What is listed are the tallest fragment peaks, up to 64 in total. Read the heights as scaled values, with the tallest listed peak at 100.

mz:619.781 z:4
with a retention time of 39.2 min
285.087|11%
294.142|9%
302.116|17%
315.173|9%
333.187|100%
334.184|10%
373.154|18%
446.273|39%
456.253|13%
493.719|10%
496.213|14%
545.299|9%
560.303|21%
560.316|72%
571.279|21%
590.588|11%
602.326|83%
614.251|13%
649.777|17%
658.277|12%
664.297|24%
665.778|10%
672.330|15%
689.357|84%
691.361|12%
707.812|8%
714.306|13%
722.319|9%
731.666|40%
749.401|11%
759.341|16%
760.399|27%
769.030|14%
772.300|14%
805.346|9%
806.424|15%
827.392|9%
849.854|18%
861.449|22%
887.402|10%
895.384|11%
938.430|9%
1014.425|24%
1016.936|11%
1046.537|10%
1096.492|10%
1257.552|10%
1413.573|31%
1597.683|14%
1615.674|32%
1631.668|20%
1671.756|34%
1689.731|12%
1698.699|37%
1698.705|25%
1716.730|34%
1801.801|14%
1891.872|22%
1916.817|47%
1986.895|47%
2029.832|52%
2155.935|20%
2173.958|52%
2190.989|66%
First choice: DGLWDAFHGYHMGQTAENIASR, probable
Mods: none | Theoretical neutral mass: 2475.1026 Da | Bonds covered: 10 of 21 | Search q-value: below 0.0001 | Observed mass: 2475.095 Da | Order taken from the database: D1-L3, W4-A6, H8-M12, G13-Q14, A20-R22
Peaks accounted for: y3 333.187, y4 446.273, y5 560.316, y6 689.357, y7 760.399, y8 861.449, y10 1046.537, y15 1671.756, y19 2190.989, b6 658.277, b7 805.346, b14 1615.674, b15 1716.730, b17 1916.817, y3-H2O 315.173, y6-NH3 672.330, y14-NH3²⁺ 759.341, y15-H2O²⁺ 827.392, y16-NH3 1801.801, y18-H2O 1986.895, y19-NH3 2173.958, b14-H2O 1597.683, b15-H2O 1698.705, b15-H2O²⁺ 849.854, int WD 302.116, int WDA 373.154

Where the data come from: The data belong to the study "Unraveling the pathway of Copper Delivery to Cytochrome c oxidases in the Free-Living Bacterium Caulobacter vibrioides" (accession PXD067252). The sample material stems from Caulobacter vibrioides NA1000. Sample conditions: strain: NA1000; material: whole cells. Protease for the digest: trypsin. The data come from timsTOF Pro.